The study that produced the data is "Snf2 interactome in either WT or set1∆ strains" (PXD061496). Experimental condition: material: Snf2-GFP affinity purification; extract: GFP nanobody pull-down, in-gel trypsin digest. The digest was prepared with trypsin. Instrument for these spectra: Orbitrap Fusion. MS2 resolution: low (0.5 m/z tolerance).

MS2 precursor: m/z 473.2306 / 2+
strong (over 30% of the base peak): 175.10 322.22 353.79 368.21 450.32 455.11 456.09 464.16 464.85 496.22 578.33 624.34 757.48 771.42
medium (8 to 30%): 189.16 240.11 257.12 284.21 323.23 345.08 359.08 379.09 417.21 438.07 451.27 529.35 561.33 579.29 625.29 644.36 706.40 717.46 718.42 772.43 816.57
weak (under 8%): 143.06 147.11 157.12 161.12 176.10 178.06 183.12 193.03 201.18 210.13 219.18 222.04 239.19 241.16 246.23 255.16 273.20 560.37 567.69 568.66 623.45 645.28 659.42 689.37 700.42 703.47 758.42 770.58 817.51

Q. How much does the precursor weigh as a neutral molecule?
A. The value is 944.447 Da, the product of (m/z − 1.00728) and 2.

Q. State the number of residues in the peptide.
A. It contains 7 residues.

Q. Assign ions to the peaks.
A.
- y(1) +R, 175.10
- y(2) +F, 322.22
- y(3) +Q, 450.32
- y(4) +Q, 578.33
- y(5) +Q, 706.40
- y(5)++, 353.79
- b(2) +[-17.0265]-QQ, 240.11
- b(3) +Q, 368.21
- b(4) +Q, 496.22
- b(5) +Q, 624.34
- b(6) +F, 771.42
- y(1)-H2O, 157.12
- y(4)-NH3, 561.33
- y(5)-NH3, 689.37
- b(2)-H2O, 222.04
- p-H2O++, 464.16
- y(3) isotope, 451.27
- y(4) isotope, 579.29
- b(5) isotope, 625.29
- b(6) isotope, 772.43

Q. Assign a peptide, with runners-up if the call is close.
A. {"[-17.0265]-QQQQQFR": "confident"}

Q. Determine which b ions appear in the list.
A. b2, b3, b4, b5 and b6.